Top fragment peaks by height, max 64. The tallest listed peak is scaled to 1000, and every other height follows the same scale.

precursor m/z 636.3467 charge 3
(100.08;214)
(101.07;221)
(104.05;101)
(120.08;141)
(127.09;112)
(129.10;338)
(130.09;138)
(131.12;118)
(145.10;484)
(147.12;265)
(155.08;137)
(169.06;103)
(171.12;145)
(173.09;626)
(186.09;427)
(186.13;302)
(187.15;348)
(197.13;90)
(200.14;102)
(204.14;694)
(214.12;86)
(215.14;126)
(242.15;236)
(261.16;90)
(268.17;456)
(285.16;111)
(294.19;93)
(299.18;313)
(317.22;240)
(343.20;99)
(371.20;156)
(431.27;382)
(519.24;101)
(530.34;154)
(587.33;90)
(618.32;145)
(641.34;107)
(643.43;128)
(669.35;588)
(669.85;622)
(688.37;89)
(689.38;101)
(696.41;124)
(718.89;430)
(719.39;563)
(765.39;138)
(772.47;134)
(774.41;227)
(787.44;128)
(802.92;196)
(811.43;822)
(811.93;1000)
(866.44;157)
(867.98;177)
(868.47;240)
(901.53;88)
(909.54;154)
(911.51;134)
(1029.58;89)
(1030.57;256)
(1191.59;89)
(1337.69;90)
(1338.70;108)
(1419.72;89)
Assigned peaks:
* 147.12 = y1+ +K
* 204.14 = y2+ +G
* 317.22 = y3+ +I
* 431.27 = y4+ +N
* 530.34 = y5+ +V
* 643.43 = y6+ +L
* 772.47 = y7+ +E
* 1337.69 = y12+
* 669.35 = y12++
* 718.89 = y13++ +V
* 811.43 = y15++ +GQ
* 867.98 = y16++ +I
* 173.09 = b2+ +AT
* 343.20 = b4+ +IG
* 129.10 = y1-H2O+
* 130.09 = y1-NH3+
* 186.13 = y2-H2O+
* 774.41 = y14-NH3++
* 802.92 = y15-NH3++
* 155.08 = b2-H2O+
* 268.17 = b3-H2O+
* 145.10 = a2+
* 171.12 = int(IG)
* 186.09 = int(GQ)
* 187.15 = int(TI-CO)
* 197.13 = int(TI-H2O)
* 214.12 = int(VN)
* 215.14 = int(TI)
* 285.16 = int(GQV)
* 299.18 = int(IGQ)
* 101.07 = Q immonium
* 669.85 = y12++ isotope
* 719.39 = y13++ isotope
* 811.93 = y15++ isotope
* 868.47 = y16++ isotope
* 1338.70 = y12+ isotope
ID: ATIGQVGNEQHELVNIGK (very high, 99%)
Elemental formula: C81H135N25O28
Precursor error: +14.4 ppm
Precursor neutral mass: 1906.018 Da
Order not shown by the fragments: A1-T2, G7-H11
Further peaks fit a co-eluting peptide: RPVITEQSMTFVEENK/3 at m/z 636.67, with y2+ 261.16, y5+ 618.32, b6+ 696.41, y6+ 765.39, y7+ 866.44, b8+ 911.51

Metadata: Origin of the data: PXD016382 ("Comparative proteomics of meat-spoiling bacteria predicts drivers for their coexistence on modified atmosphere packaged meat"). Recorded for this sample: material: bacterial cells; medium: meat simulation medium; time: exponential growth phase. The peptides come from proteins digested with trypsin. Precursors were fragmented using HCD; instrument: Q Exactive HF-X.